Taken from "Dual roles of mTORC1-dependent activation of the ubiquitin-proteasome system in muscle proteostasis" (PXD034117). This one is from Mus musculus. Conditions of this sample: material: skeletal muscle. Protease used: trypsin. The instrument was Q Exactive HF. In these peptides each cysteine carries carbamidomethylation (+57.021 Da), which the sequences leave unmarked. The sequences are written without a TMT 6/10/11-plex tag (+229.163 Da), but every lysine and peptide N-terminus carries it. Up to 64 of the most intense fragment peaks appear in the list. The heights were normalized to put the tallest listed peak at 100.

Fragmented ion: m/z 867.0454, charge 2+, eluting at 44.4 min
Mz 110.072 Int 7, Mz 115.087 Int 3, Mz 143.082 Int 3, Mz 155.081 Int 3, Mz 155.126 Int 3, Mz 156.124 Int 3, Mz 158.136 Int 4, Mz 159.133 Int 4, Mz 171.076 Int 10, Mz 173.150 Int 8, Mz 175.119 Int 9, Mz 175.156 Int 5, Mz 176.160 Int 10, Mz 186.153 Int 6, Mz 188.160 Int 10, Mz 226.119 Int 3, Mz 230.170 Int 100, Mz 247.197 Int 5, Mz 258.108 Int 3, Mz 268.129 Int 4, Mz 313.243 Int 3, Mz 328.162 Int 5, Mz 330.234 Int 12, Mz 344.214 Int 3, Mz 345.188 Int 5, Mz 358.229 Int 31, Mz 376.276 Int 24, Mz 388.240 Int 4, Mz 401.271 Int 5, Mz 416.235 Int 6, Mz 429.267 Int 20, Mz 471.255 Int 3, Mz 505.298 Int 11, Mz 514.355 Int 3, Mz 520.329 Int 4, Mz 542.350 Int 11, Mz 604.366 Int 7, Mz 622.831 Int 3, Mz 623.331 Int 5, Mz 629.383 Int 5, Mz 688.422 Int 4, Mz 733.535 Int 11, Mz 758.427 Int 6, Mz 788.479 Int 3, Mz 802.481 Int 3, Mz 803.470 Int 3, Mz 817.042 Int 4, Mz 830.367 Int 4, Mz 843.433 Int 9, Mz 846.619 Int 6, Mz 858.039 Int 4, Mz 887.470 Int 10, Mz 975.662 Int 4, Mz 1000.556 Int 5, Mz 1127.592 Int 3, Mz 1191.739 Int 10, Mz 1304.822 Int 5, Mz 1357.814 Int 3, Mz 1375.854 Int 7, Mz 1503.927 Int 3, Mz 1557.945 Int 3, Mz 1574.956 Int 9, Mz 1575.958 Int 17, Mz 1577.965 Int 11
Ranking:
#1 QALSEEIKK	near certain
Error: +3.4 ppm
Intensity explained: 54%
Cleavages seen: 8 of 8
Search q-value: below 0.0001
Protein's organism: Mus musculus
Measured neutral mass: 1732.076 Da
Order not shown by the fragments: none
Assignments:
376.276,y1
733.535,y2
846.619,y3
975.662,y4
1191.739,y6
1304.822,y7
1375.854,y8
358.229,b1
429.267,b2
542.350,b3
629.383,b4
758.427,b5
887.470,b6
1000.556,b7
1357.814,b8
330.234,a1
401.271,a2
514.355,a3
858.039,precursor-H2O²⁺
230.170,intact tag